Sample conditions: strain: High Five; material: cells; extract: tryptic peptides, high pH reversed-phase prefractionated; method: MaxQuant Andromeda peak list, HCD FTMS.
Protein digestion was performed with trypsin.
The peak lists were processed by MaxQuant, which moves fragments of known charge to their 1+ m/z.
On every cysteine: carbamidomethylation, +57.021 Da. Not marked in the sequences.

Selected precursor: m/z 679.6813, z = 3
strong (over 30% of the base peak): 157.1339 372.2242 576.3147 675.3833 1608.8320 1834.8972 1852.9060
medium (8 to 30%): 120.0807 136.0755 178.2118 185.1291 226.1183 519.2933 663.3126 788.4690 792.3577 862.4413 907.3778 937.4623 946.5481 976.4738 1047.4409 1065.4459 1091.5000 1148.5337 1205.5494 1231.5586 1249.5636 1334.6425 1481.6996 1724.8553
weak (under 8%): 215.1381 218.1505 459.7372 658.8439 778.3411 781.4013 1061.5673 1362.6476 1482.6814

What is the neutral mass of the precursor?
(m/z − 1.00728) × 3 = 2036.022 Da.

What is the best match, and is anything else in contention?
ALEDYRIDN[Deamidated]GTIVGFPGAK
ID confidence: very high
Runners-up: none

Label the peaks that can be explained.
ion	m/z
y2	218.15
y4	372.22
y5	519.29
y6	576.31
y7	675.38
y8	788.47
y10	946.55
y11	1061.57
y15	1608.83
y16²⁺	862.44
y17	1852.91
b2	185.13
b8	976.47
b9	1091.50
b10	1148.53
b11	1249.56
b12	1362.65
y17-H2O	1834.90
b11-H2O	1231.56
b18-NH3²⁺	937.46
a2	157.13
internal TI	215.14
internal PGA	226.12
imm F	120.08
imm Y	136.08

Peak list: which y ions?
y2, y4, y5, y6, y7, y8, y10, y11, y15, y16 and y17.

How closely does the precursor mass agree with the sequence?
Computed m/z 679.6811, giving +0.3 ppm error.

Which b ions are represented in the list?
b2, b8, b9, b10, b11 and b12.

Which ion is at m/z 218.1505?
mz=218.1505; ion=y2; description=the last 2 residues (AK), charge 1+